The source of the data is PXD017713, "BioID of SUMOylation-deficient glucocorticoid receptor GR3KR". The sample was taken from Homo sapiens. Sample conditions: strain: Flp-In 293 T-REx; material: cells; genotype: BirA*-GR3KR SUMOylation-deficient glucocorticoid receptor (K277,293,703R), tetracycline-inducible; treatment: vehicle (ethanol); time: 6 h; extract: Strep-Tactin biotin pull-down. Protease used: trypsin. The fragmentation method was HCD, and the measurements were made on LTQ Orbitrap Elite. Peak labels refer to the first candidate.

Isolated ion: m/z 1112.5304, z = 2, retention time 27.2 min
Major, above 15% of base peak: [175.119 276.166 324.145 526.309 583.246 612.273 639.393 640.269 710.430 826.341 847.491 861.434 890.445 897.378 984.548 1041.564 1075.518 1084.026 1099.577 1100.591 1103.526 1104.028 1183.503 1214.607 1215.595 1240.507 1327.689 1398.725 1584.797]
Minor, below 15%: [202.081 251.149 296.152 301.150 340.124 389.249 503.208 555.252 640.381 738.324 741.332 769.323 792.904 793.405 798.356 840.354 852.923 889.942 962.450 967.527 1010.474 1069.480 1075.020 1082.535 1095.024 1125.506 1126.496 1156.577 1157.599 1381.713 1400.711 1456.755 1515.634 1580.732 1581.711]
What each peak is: {"175.119": "y1", "202.081": "b2", "251.149": "internal-LH", "276.166": "y2", "296.152": "internal-HW-CO", "301.150": "b3", "324.145": "internal-HW", "340.124": "internal-SDH", "389.249": "y3", "503.208": "b5", "526.309": "y4", "612.273": "a6", "639.393": "y5", "640.269": "b6", "710.430": "y6", "792.904": "y13++", "793.405": "y13++ M+1", "798.356": "a7", "826.341": "b7", "847.491": "y7", "852.923": "y14-NH3++", "861.434": "y14++", "897.378": "b8", "962.450": "y16++", "967.527": "y8-NH3", "984.548": "y8", "1010.474": "b9", "1082.535": "y9-NH3", "1099.577": "y9", "1103.526": "prec-H2O++", "1104.028": "prec-NH3++", "1125.506": "b10", "1214.607": "y10", "1240.507": "b11", "1327.689": "y11", "1381.713": "y12-NH3", "1398.725": "y12", "1584.797": "y13"}
Likeliest peptide: (cam)-SGVSDHWALDDHHALHLTR (prob. 0.65)
Observed mass: 2223.046 Da